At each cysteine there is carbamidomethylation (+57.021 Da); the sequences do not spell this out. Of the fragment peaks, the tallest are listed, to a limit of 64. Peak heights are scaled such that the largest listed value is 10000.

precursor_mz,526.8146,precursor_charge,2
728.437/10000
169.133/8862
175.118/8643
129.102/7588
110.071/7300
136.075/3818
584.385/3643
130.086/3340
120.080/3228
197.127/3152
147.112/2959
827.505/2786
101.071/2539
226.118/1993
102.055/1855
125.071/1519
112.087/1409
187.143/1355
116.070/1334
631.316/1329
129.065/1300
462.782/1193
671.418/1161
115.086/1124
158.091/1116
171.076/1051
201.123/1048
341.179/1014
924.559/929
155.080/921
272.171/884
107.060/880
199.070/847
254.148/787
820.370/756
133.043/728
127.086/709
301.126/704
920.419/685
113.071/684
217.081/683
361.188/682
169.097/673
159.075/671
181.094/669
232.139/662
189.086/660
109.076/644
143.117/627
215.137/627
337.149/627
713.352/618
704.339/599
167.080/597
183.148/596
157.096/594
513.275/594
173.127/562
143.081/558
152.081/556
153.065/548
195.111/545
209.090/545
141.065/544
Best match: GAPVGSPALKR
Est. probability: 99%
Precursor error: +0.8 ppm
Explained intensity: 34%
Backbone bonds with an ion: 6 of 10
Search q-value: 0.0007
Protein: FRAS1-related extracellular matrix protein 2 (FREM2, Q5SZK8)
Location: 290-300
Organism: Homo sapiens
Neutral mass: 1051.615 Da
Residues whose order the peaks leave open: G1-A2, P7-K10
Ion assignments: a2 at 101.07; immonium R-NH3 at 112.09; b2 at 129.07; y1-NH3 at 158.09; y1 at 175.12; b3 at 226.12; int. PVG at 254.15; int. PVGS at 341.18; y9(2+) at 462.78; y5 at 584.39; y6 at 671.42; y7 at 728.44; y8 at 827.51; y9 at 924.56

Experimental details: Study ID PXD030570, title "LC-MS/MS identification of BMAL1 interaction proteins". The sample is from Homo sapiens. The study examines how the circadian clock protein BMAL1 protects primate mesenchymal progenitor cells from aging by stabilizing heterochromatin and silencing LINE1. This dataset identifies BMAL1-interacting proteins by pull-down with BMAL1 as bait compared with a luciferase (Luc) control, followed by LC-MS/MS. Proteins were proteolysed with trypsin. Instrument: Q Exactive; fragmentation: HCD.